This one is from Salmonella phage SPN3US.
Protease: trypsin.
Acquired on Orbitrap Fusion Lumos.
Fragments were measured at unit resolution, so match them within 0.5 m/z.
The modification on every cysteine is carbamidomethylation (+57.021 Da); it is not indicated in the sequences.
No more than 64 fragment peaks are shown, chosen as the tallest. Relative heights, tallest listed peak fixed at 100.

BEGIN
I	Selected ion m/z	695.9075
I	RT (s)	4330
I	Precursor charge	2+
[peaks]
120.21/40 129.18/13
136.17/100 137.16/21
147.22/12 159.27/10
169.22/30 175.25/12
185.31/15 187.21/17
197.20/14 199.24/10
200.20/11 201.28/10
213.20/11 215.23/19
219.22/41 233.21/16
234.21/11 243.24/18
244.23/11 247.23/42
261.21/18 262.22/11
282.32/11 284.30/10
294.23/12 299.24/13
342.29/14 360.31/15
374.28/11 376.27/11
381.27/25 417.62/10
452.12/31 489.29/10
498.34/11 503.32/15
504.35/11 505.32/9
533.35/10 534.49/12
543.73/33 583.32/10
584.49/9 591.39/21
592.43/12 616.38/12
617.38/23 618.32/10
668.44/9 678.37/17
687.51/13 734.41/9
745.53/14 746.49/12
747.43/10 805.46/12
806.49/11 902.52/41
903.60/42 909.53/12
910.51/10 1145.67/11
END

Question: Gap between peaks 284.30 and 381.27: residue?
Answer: Between the peaks lies a gap of 96.97, matching proline (P), for which the residue mass is 97.05.

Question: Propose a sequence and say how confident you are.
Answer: FVLEPTLPLPHK [confident, 99%]

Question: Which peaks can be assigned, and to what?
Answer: 147.22 is y1+ | 284.30 is y2+ | 381.27 is y3+ | 591.39 is y5+ | 805.46 is y7+ | 902.52 is y8+ | 452.12 is y8++ | 247.23 is b2+ | 360.31 is b3+ | 489.29 is b4+ | 129.18 is y1-H2O+ | 342.29 is b3-H2O+ | 219.22 is a2+

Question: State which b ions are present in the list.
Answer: b2, b3 and b4.

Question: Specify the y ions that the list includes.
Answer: y1, y2, y3, y5, y7 and y8.

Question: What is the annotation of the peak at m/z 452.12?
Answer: mz=452.12; ion=y8++; description=the last 8 residues (PTLPLPHK), charge 2+